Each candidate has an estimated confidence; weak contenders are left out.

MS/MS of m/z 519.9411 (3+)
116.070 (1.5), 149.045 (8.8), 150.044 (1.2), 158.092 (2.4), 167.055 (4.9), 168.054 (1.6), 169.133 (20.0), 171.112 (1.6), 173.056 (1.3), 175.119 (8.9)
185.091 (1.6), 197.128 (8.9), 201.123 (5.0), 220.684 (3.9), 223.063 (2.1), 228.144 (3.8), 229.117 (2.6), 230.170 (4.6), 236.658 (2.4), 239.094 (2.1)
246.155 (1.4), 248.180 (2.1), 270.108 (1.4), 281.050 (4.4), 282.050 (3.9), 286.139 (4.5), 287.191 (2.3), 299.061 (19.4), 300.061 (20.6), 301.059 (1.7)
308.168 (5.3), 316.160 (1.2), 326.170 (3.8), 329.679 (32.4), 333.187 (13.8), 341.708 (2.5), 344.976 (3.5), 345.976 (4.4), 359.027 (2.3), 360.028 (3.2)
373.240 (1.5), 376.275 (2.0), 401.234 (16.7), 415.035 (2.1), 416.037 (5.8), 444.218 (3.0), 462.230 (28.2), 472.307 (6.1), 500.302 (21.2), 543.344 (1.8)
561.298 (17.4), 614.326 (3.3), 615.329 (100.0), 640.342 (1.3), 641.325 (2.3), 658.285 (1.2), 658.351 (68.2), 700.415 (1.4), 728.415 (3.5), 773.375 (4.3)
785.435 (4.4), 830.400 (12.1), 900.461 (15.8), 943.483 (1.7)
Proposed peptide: (tmt)-GNVDIGDPVESAR (prob. 0.99)
PTMs: a TMT 6/10/11-plex tag on the N-terminus
Elemental formula: C62[13C]4H109N18[15N]O24
Calculated monoisotopic mass: 1556.7997 Da
Precursor error: +1.1 ppm
Bonds covered: 12 of 12
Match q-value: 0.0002
Source protein: Imidazole glycerol phosphate synthase subunit HisF (hisF, A0ABX6NIH8)
Location: 25-37
Neutral mass: 1556.801 Da
Order not fixed by the main ion series: none
Assigned peaks: y1 (175.119), y2 (246.155), y3 (333.187), y4 (462.230), y5 (561.298), y6 (658.351), y6²⁺ (329.679), y7 (773.375), y8 (830.400), y9 (943.483), b1 (287.191), b2 (401.234), b3 (500.302), b4 (615.329), b5 (728.415), b6 (785.435), b7 (900.461), y1-NH3 (158.092), y2-H2O (228.144), y3-NH3 (316.160), y4-H2O (444.218), y6-H2O (640.342), y6-NH3 (641.325), a2 (373.240), a3 (472.307), a5 (700.415), PV-CO internal (169.133), IG internal (171.112), GD internal (173.056), PV internal (197.128), DI-CO internal (201.123), DI internal (229.117), GDP internal (270.108), DIG internal (286.139), PVE internal (326.170), intact tag (230.170)

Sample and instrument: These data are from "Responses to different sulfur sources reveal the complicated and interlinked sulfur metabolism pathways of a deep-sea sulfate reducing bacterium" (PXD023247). The sample derives from Oceanidesulfovibrio marinus. Experimental condition: run type: fraction series; strain: CS1; material: cells. Cleaved with trypsin. Precursors were fragmented using HCD; instrument: Q Exactive Plus.